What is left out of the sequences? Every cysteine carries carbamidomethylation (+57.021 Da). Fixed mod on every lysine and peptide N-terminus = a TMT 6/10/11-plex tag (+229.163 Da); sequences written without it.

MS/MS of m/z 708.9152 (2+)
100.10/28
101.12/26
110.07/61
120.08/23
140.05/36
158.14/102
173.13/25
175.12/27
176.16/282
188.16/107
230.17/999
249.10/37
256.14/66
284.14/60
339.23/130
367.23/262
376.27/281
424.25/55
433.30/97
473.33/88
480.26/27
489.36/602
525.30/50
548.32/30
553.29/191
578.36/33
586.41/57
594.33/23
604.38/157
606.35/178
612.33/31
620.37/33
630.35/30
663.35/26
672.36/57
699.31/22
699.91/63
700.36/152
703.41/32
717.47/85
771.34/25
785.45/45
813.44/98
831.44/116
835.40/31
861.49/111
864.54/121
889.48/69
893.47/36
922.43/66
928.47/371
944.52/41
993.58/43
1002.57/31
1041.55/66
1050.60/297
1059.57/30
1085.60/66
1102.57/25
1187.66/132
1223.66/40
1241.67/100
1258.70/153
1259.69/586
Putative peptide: HGEFIDLK (0.99)
Mods: only the fixed ones
Explained intensity: 57%
Bond coverage: 7 of 7
Protein: thioredoxin-dependent peroxiredoxin (NEMVEDRAFT_v1g198315, A7RK73)
Protein positions: 21-28
Measured neutral mass: 1415.816 Da
Order not fixed by the main ion series: none
Interpreted peaks: 376.27 (y1) | 489.36 (y2) | 604.38 (y3) | 717.47 (y4) | 864.54 (y5) | 993.58 (y6) | 1050.60 (y7) | 367.23 (b1) | 424.25 (b2) | 553.29 (b3) | 700.36 (b4) | 813.44 (b5) | 928.47 (b6) | 1041.55 (b7) | 339.23 (a1) | 525.30 (a3) | 672.36 (a4) | 785.45 (a5) | 699.91 (precursor-H2O^2) | 110.07 (imm. H) | 120.08 (imm. F) | 230.17 (tag ion)

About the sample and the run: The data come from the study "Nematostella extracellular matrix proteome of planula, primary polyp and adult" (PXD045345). Biological source: Nematostella vectensis. Recorded for this sample: material: decellularized mesoglea (extracellular matrix). Digest: trypsin. For these measurements the instrument was Q Exactive.